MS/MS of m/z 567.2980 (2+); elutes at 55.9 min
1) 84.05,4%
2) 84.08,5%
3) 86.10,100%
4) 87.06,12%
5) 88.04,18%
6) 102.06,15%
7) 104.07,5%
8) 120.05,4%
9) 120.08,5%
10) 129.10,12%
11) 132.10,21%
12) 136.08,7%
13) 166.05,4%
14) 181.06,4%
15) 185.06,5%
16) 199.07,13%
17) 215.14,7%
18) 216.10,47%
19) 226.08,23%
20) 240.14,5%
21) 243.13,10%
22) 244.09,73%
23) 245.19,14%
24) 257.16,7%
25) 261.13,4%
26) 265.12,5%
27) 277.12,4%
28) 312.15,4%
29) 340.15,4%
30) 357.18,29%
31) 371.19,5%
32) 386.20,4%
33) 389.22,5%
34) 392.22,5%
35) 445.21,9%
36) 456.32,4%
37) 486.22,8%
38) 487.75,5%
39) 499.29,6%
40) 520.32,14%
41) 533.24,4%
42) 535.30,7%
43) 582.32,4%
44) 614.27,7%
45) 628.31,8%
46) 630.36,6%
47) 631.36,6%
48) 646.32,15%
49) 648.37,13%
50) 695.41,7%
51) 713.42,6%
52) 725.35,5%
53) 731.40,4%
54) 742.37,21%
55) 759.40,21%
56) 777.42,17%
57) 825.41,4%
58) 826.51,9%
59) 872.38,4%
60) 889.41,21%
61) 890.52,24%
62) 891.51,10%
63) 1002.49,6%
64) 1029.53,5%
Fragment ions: 132.10 is y1 +L | 245.19 is y2 +L | 392.22 is y3 +M(+15.99) | 520.32 is y4 +K | 648.37 is y5 +Q | 777.42 is y6 +E | 244.09 is b2 +NE | 357.18 is b3 +L | 486.22 is b4 +E | 614.27 is b5 +Q | 742.37 is b6 +K | 889.41 is b7 +M(+15.99) | 445.21 is b7^2 | 1002.49 is b8 +L | 456.32 is y4-CH4SO | 631.36 is y5-NH3 | 713.42 is y6-CH4SO | 759.40 is y6-H2O | 826.51 is y7-CH4SO | 226.08 is b2-H2O | 340.15 is b3-NH3 | 725.35 is b6-NH3 | 825.41 is b7-CH4SO | 872.38 is b7-NH3 | 87.06 is a1 | 216.10 is a2 | 535.30 is parent-CH4SO^2 | 215.14 is internal-EL-CO | 243.13 is internal-EL | 257.16 is internal-QK | 261.13 is internal-M(+15.99)L | 371.19 is internal-LEQ | 386.20 is internal-EQK | 389.22 is internal-KM(+15.99)L | 499.29 is internal-LEQK | 533.24 is internal-EQKM(+15.99) | 84.05 is imm(E-H2O) | 84.08 is imm(K-NH3) | 86.10 is imm(L/I) | 102.06 is imm(E)
Hits:
#1 NELEQKM(+15.99)LL - 0.99
Chemical formula: C48H84N12O17S
Mass error: +1.4 ppm
Explained intensity: 76%
Species: Homo sapiens

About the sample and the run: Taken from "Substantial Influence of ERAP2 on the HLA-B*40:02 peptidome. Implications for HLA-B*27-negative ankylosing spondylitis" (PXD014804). Origin (species): Homo sapiens. The sample: strain: HMy2.C1R transfected with HLA-B*40:02; material: B lymphoblastoid cells; extract: HLA class I-bound peptides (W6/32 immunoaffinity, acid elution). The peptides under study were measured in the absence of a protease digestion step. Instrument = Q Exactive; fragmentation = HCD.